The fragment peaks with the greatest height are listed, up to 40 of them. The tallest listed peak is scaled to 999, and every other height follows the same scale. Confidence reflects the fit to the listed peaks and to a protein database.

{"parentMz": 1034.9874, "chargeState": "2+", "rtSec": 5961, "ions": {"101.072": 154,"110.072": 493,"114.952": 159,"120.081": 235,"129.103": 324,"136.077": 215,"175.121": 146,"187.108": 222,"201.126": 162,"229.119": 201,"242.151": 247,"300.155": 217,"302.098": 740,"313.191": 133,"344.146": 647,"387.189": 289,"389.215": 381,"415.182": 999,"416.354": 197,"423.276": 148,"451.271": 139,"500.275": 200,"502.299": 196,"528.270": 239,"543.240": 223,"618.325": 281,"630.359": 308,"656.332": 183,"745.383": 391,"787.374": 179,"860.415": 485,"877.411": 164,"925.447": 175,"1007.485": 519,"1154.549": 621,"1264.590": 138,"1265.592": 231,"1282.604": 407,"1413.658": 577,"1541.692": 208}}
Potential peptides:
1. IDDALQMQFFDDQLRVD, 99%
Cleavages seen: 13 of 16
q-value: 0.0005
Protein: Uncharacterized protein (AXG93_3253s1090, A0A176WQE4)
Species: Marchantia polymorpha
Peptide ends: one end was not made by the enzyme
Residues whose order the peaks leave open: I1-D2, R15-D17
Matched peaks:
immonium Q	101.072
immonium F	120.081
a2	201.126
b2	229.119
int(LQ)	242.151
int(DAL)	300.155
int(DDA)	302.098
b3	344.146
a4	387.189
y3	389.215
b4	415.182
a5	500.275
y4	502.299
b5	528.270
y5	630.359
b6	656.332
y6	745.383
b7	787.374
y7	860.415
y8	1007.485
y9	1154.549
y10-H2O	1264.590
y10-NH3	1265.592
y10	1282.604
y11	1413.658
y12	1541.692

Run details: Organism of origin: Marchantia polymorpha. Peptides were generated by digestion with trypsin. Mass spectrometer Q Exactive, fragmentation HCD.